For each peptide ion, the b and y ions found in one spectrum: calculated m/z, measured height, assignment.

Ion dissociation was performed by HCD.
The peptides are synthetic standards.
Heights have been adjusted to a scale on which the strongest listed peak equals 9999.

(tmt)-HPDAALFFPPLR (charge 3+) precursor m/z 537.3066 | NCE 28
Mz 175.119 Int 200 [y1]
Mz 241.658 Int 2099 [y4 2+]
Mz 290.158 Int 1400 [b3 2+]
Mz 315.192 Int 600 [y5 2+]
Mz 325.677 Int 3501 [b4 2+]
Mz 361.195 Int 9999 [b5 2+]
Mz 367.229 Int 1300 [b1]
Mz 385.256 Int 800 [y3]
Mz 388.726 Int 100 [y6 2+]
Mz 417.737 Int 5400 [b6 2+]
Mz 482.309 Int 7597 [y4]
Mz 491.271 Int 1600 [b7 2+]
Mz 564.806 Int 100 [b8 2+]
Mz 579.309 Int 300 [b3]
Mz 622.345 Int 100 [y11 2+]
Mz 629.377 Int 3601 [y5]
Mz 650.346 Int 400 [b4]
Mz 721.383 Int 2500 [b5]
Mz 776.445 Int 3200 [y6]
Mz 834.467 Int 1700 [b6]
Mz 889.529 Int 600 [y7]
Mz 960.567 Int 200 [y8]
Mz 981.536 Int 700 [b7]
Mz 1031.604 Int 100 [y9]
Mz 1128.604 Int 200 [b8]

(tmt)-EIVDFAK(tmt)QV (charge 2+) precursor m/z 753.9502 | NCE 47
Mz 359.213 Int 9999 [b1]
Mz 472.297 Int 3798 [b2]
Mz 571.365 Int 1200 [b3]
Mz 603.403 Int 1100 [y3]
Mz 631.381 Int 200 [b7 2+]
Mz 674.440 Int 500 [y4]
Mz 686.392 Int 6699 [b4]
Mz 821.508 Int 600 [y5]
Mz 833.461 Int 1400 [b5]
Mz 904.498 Int 600 [b6]
Mz 936.535 Int 400 [y6]
Mz 1035.604 Int 200 [y7]

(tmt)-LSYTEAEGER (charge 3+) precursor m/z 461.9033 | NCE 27
Mz 175.119 Int 800 [y1]
Mz 281.135 Int 100 [y5 2+]
Mz 361.183 Int 1999 [y3]
Mz 396.180 Int 300 [y7 2+]
Mz 490.226 Int 2600 [y4]
Mz 561.263 Int 9999 [y5]
Mz 690.305 Int 3300 [y6]
Mz 694.397 Int 200 [b4]
Mz 791.353 Int 1999 [y7]

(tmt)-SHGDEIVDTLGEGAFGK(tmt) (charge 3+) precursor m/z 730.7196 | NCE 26
Mz 290.686 Int 435 [y3 2+]
Mz 313.658 Int 145 [b4 2+]
Mz 376.276 Int 1739 [y1]
Mz 378.180 Int 2319 [b5 2+]
Mz 419.237 Int 145 [y6 2+]
Mz 433.297 Int 8695 [y2]
Mz 434.722 Int 4057 [b6 2+]
Mz 447.748 Int 290 [y7 2+]
Mz 454.261 Int 290 [b2]
Mz 484.256 Int 2898 [b7 2+]
Mz 504.290 Int 435 [y8 2+]
Mz 541.769 Int 6376 [b8 2+]
Mz 554.814 Int 145 [y9 2+]
Mz 580.366 Int 9711 [y3]
Mz 592.293 Int 9999 [b9 2+]
Mz 626.310 Int 724 [b4]
Mz 648.835 Int 1594 [b10 2+]
Mz 651.403 Int 3332 [y4]
Mz 677.346 Int 4926 [b11 2+]
Mz 708.424 Int 8842 [y5]
Mz 741.867 Int 4057 [b12 2+]
Mz 755.352 Int 1014 [b5]
Mz 770.378 Int 7099 [b13 2+]
Mz 805.897 Int 3913 [b14 2+]
Mz 837.467 Int 2319 [y6]
Mz 840.438 Int 290 [y14 2+]
Mz 868.436 Int 2319 [b6]
Mz 879.431 Int 435 [b15 2+]
Mz 894.488 Int 8983 [y7]
Mz 907.942 Int 145 [b16 2+]
Mz 967.505 Int 2463 [b7]
Mz 1007.572 Int 1014 [y8]
Mz 1082.532 Int 1449 [b8]
Mz 1108.620 Int 435 [y9]
Mz 1183.579 Int 870 [b9]
Mz 1223.647 Int 724 [y10]
Mz 1296.663 Int 724 [b10]
Mz 1322.715 Int 145 [y11]
Mz 1353.685 Int 290 [b11]

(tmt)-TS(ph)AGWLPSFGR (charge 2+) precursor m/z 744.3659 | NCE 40
Mz 175.119 Int 8300 [y1]
Mz 232.140 Int 1400 [y2]
Mz 331.218 Int 5898 [b1]
Mz 379.209 Int 2199 [y3]
Mz 466.241 Int 900 [y4]
Mz 498.216 Int 900 [b2]
Mz 563.294 Int 9999 [y5]
Mz 626.275 Int 1100 [b4]
Mz 676.378 Int 3200 [y6]
Mz 812.354 Int 2600 [b5]
Mz 862.457 Int 1100 [y7]
Mz 919.478 Int 3601 [y8]
Mz 925.438 Int 1200 [b6]
Mz 990.516 Int 4399 [y9]

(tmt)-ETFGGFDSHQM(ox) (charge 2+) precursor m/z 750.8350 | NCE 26
Mz 166.053 Int 400 [y1]
Mz 294.112 Int 1700 [y2]
Mz 359.213 Int 700 [b1]
Mz 431.171 Int 900 [y3]
Mz 460.260 Int 300 [b2]
Mz 518.203 Int 3000 [y4]
Mz 604.283 Int 2700 [b9 2+]
Mz 607.329 Int 500 [b3]
Mz 633.230 Int 200 [y5]
Mz 664.350 Int 400 [b4]
Mz 668.312 Int 9999 [b10 2+]
Mz 721.372 Int 600 [b5]
Mz 868.440 Int 700 [b6]
Mz 894.341 Int 500 [y8]
Mz 983.467 Int 7402 [b7]
Mz 1041.409 Int 300 [y9]
Mz 1070.499 Int 3899 [b8]
Mz 1142.457 Int 400 [y10]
Mz 1207.558 Int 3899 [b9]

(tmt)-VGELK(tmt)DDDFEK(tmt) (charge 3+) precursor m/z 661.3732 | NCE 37
Mz 329.239 Int 4699 [b1]
Mz 376.276 Int 6098 [y1]
Mz 386.260 Int 1400 [b2]
Mz 493.326 Int 1300 [b5 2+]
Mz 505.318 Int 1999 [y2]
Mz 515.303 Int 3899 [b3]
Mz 550.839 Int 6201 [b6 2+]
Mz 608.353 Int 8500 [b7 2+]
Mz 628.387 Int 1300 [b4]
Mz 652.387 Int 8197 [y3]
Mz 665.866 Int 9999 [b8 2+]
Mz 677.866 Int 1100 [y7 2+]
Mz 734.408 Int 1899 [y8 2+]
Mz 739.401 Int 800 [b9 2+]
Mz 767.414 Int 4199 [y4]
Mz 798.930 Int 500 [y9 2+]
Mz 803.922 Int 1700 [b10 2+]
Mz 827.440 Int 4299 [y10 2+]
Mz 882.441 Int 2600 [y5]
Mz 997.468 Int 1400 [y6]
Mz 1100.672 Int 300 [b6]
Mz 1215.698 Int 300 [b7]
Mz 1330.725 Int 400 [b8]
Mz 1477.794 Int 100 [b9]
Mz 1596.852 Int 300 [y9]
Mz 1606.836 Int 100 [b10]
Mz 1653.874 Int 400 [y10]

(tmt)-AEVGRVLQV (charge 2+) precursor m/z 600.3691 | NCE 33
Mz 118.086 Int 300 [y1]
Mz 246.145 Int 2800 [y2]
Mz 301.207 Int 3601 [b1]
Mz 359.229 Int 800 [y3]
Mz 371.724 Int 5000 [b5 2+]
Mz 421.258 Int 1100 [b6 2+]
Mz 430.250 Int 4199 [b2]
Mz 477.800 Int 3401 [b7 2+]
Mz 529.318 Int 2300 [b3]
Mz 541.830 Int 9999 [b8 2+]
Mz 586.340 Int 500 [b4]
Mz 614.398 Int 300 [y5]
Mz 671.420 Int 1200 [y6]
Mz 770.488 Int 1999 [y7]
Mz 899.531 Int 1700 [y8]
Mz 954.593 Int 400 [b7]